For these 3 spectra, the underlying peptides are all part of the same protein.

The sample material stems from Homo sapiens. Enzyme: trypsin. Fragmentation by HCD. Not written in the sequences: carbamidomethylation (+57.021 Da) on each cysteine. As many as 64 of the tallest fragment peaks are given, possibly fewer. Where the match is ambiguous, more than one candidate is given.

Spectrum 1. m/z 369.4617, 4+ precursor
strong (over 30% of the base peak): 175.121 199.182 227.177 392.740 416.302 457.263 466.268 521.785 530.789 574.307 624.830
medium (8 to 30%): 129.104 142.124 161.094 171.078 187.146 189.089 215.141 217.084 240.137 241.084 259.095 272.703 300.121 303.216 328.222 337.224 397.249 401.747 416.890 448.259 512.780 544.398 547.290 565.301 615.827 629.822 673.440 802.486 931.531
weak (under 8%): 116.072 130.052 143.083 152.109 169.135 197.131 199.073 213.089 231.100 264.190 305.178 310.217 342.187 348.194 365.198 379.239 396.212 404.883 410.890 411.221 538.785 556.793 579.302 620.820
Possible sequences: {"ILTSEEEEKLKR": "99%"}
Ion assignments: {"161.094": "int TS-28", "171.078": "int TS-18", "175.121": "y1", "187.146": "int LT-28", "189.089": "int TS", "197.131": "int LT-18", "199.073": "int SE-18", "199.182": "a2", "215.141": "int LT", "217.084": "int SE", "227.177": "b2", "231.100": "int EE-28", "241.084": "int EE-18", "259.095": "int EE", "264.190": "y4-17(2+)", "272.703": "y4(2+)", "303.216": "y2", "310.217": "b3-18", "337.224": "y5(2+)", "392.740": "y6-18(2+)", "397.249": "b4-18", "401.747": "y6(2+)", "416.302": "y3", "416.890": "y10(3+)", "457.263": "y7-18(2+)", "466.268": "y7(2+)", "521.785": "y8-18(2+)", "530.789": "y8(2+)", "544.398": "y4", "565.301": "y9-18(2+)", "574.307": "y9(2+)", "615.827": "y10-18(2+)", "624.830": "y10(2+)", "673.440": "y5", "802.486": "y6", "931.531": "y7"}

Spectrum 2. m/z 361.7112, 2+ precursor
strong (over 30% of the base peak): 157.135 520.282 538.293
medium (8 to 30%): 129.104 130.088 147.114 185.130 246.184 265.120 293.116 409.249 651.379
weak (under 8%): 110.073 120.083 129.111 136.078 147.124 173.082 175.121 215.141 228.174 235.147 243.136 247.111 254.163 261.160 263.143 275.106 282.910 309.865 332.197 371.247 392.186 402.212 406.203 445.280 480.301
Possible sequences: {"AIEYVK": "99%"}
Ion assignments: {"129.104": "y1-18", "130.088": "y1-17", "136.078": "Y immonium", "147.114": "y1", "157.135": "a2", "185.130": "b2", "215.141": "int IE-28", "228.174": "y2-18", "235.147": "int YV-28", "243.136": "int IE", "246.184": "y2", "263.143": "int YV", "265.120": "int EY-28", "275.106": "int EY-18", "293.116": "int EY", "392.186": "int EYV", "406.203": "int IEY", "409.249": "y3", "520.282": "y4-18", "538.293": "y4", "651.379": "y5"}

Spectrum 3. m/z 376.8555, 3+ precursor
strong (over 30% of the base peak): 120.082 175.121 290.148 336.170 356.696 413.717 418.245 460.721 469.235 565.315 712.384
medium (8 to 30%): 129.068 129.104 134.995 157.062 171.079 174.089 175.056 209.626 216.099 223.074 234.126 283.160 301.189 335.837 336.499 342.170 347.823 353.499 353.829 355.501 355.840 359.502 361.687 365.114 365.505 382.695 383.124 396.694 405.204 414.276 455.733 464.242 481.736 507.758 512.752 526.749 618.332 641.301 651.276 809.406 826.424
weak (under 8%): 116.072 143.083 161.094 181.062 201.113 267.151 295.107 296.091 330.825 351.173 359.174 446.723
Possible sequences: {"NSTNFFKDR": "99%"}
Ion assignments: {"120.082": "F immonium", "174.089": "a2", "175.121": "y1", "201.113": "y3-17(2+)", "209.626": "y3(2+)", "216.099": "int TN", "283.160": "y4(2+)", "290.148": "y2", "356.696": "y5(2+)", "405.204": "y6-17(2+)", "413.717": "y6(2+)", "418.245": "y3", "455.733": "y7-17(2+)", "464.242": "y7(2+)", "507.758": "y8(2+)", "565.315": "y4", "712.384": "y5", "809.406": "y6-17", "826.424": "y6"}

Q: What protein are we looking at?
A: tRNA N(3)-cytidine methyltransferase METTL6 (METTL6, Q8TCB7).

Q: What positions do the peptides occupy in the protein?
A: ILTSEEEEKLKR (13-24), NSTNFFKDR (52-60), AIEYVK (115-120).

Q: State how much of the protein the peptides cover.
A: They account for 27 of the protein's 284 residues (10%).